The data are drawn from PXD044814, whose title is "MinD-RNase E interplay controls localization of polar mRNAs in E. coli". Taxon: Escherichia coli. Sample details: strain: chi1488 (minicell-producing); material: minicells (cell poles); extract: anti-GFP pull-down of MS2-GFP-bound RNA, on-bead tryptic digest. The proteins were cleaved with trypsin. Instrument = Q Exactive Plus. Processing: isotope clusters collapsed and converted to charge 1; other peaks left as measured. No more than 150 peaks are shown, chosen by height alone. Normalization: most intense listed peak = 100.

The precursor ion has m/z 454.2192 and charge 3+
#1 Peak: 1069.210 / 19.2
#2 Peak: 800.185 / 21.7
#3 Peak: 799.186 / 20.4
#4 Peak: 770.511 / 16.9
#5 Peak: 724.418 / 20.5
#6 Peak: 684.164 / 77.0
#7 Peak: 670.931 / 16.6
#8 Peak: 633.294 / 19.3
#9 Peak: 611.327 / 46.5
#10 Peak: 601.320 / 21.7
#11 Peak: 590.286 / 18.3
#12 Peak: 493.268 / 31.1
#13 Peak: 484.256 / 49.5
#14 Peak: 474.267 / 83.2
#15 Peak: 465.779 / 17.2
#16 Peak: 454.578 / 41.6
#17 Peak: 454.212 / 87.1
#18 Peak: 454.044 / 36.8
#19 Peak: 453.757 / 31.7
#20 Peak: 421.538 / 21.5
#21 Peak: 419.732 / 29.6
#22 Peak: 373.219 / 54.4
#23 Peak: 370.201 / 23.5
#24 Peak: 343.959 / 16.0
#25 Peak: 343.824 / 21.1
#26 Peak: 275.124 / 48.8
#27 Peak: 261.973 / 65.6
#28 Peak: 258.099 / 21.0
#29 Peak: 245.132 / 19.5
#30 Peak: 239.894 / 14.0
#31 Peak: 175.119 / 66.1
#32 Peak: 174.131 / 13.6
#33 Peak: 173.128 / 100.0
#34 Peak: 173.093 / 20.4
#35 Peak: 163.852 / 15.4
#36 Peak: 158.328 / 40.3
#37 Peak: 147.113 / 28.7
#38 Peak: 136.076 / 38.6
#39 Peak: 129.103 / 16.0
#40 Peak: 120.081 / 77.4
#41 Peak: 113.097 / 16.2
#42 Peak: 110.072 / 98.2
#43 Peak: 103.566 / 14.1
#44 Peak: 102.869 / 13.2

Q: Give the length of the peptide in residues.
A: It has 11 residues.

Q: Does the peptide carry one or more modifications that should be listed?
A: Yes. Modification list: oxidation on M1.

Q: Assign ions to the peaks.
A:
175.12,y1
373.22,y3
474.27,y4
611.33,y5
724.42,y6
419.73,y7++
493.27,y8++
484.26,y8-H2O++
110.07,immonium H
120.08,immonium F

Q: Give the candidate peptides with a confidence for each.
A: M[Oxidation]NNFNLHTPTR
Confidence: 99%

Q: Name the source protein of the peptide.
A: NADPH-dependent aldehyde reductase YqhD (yqhD, Q46856), residues 1 to 11.

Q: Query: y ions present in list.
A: y1, y3, y4, y5, y6, y7 and y8.